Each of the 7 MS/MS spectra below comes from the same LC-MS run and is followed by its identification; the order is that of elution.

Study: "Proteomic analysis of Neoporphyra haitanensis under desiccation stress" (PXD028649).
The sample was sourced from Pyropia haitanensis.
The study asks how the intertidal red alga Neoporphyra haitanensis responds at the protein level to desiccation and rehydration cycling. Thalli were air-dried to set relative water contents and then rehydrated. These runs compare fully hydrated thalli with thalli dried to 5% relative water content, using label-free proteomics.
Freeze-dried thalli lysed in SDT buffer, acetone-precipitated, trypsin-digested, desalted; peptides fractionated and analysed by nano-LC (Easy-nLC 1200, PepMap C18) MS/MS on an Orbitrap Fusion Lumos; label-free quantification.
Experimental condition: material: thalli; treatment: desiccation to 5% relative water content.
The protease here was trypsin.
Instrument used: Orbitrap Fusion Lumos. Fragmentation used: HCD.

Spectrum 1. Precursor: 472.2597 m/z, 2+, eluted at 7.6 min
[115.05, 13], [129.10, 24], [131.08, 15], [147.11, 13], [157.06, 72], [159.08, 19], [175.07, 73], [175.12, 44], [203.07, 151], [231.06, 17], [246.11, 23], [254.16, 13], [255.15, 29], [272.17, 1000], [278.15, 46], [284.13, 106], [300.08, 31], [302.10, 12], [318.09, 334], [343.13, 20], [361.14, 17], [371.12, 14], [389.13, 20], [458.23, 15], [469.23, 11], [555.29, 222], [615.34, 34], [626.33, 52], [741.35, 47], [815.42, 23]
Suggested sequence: KAEPELEK [90%]
Fragment annotation:
129.10  y1-H2O
147.11  y1
615.34  y5
815.42  y7

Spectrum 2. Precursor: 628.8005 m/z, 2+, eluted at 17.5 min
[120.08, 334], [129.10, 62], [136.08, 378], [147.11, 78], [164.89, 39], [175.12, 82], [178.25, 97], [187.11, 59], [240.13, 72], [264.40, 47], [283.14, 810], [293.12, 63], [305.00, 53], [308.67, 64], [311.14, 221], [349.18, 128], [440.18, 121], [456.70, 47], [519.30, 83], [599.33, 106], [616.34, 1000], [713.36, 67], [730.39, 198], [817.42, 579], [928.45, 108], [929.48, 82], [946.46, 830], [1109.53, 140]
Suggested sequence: FYESNPGLSSR [99%]
Fragment annotation:
120.08  immonium F
136.08  immonium Y
175.12  y1
283.14  a2
293.12  internal-YE
308.67  y6++
311.14  b2
349.18  y3
440.18  b3
616.34  y6
713.36  y7-NH3
730.39  y7
817.42  y8
928.45  y9-H2O
946.46  y9
1109.53  y10

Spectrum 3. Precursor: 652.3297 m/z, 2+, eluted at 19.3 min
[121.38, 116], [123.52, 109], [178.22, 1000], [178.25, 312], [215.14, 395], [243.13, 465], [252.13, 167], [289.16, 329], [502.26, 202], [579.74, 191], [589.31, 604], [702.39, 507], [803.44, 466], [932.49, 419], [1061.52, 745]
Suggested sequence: LEEETLSNVGGR [99%]
Fragment annotation:
215.14  a2
243.13  b2
289.16  y3
589.31  y6
702.39  y7
803.44  y8
932.49  y9
1061.52  y10

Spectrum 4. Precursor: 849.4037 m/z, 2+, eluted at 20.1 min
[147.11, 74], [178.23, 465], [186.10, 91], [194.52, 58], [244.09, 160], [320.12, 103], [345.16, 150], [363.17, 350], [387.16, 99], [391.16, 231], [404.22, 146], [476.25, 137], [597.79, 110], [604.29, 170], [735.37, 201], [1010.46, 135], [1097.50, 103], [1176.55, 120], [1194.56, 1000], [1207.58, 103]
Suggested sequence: ADGFIPSGSASTSQTGSK [90%]
Fragment annotation:
147.11  y1
244.09  b3
320.12  internal-DGF
391.16  b4
597.79  y13++
1010.46  y11
1097.50  y12
1176.55  y13-H2O
1194.56  y13

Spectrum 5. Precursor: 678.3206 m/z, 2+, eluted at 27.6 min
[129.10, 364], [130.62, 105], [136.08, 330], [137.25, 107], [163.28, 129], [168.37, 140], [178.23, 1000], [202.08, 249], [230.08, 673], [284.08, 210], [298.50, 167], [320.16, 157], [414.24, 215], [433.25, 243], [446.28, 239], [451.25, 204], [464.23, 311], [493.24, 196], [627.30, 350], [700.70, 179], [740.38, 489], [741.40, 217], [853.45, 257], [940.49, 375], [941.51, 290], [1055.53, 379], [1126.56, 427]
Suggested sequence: NDADSLLYSTEK [99%]
Fragment annotation:
129.10  y1-H2O
136.08  immonium Y
202.08  a2
230.08  b2
284.08  b3-NH3
464.23  y4
627.30  y5
740.38  y6
853.45  y7
940.49  y8
1055.53  y9
1126.56  y10

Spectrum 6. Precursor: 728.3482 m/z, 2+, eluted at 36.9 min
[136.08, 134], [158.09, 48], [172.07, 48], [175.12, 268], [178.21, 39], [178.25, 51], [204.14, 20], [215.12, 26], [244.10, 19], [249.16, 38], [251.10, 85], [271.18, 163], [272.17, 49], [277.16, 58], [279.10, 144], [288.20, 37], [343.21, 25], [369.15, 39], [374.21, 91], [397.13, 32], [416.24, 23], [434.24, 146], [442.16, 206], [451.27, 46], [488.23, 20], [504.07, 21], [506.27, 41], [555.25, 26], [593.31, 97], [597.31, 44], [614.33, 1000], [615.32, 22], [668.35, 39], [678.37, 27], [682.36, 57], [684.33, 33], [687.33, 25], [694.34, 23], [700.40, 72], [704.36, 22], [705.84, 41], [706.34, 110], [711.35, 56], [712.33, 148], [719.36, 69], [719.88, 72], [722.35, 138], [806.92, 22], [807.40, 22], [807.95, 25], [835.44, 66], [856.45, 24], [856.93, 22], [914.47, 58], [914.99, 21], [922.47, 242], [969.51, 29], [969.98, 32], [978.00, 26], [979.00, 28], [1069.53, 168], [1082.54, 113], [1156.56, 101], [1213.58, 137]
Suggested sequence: GGGAGSFSIESYAPR [99%]
Fragment annotation:
136.08  immonium Y
158.09  y1-NH3
172.07  b3
175.12  y1
272.17  y2
343.21  y3
369.15  b6-H2O
506.27  y4
593.31  y5
722.35  y6
835.44  y7
922.47  y8
1069.53  y9
1156.56  y10
1213.58  y11

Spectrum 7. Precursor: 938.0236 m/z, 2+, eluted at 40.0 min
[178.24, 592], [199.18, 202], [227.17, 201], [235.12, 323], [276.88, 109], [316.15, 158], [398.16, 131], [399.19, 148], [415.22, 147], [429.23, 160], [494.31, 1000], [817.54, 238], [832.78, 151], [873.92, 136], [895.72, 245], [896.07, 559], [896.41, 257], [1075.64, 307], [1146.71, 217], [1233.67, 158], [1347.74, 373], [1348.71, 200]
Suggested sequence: ILSDVNSAGNSPLLPHLK [90%]
Fragment annotation:
199.18  a2
227.17  b2
235.12  internal-PH
316.15  internal-LSD
415.22  internal-LSDV
429.23  b4
494.31  y4
817.54  y7
1075.64  y10
1233.67  y12
1347.74  y13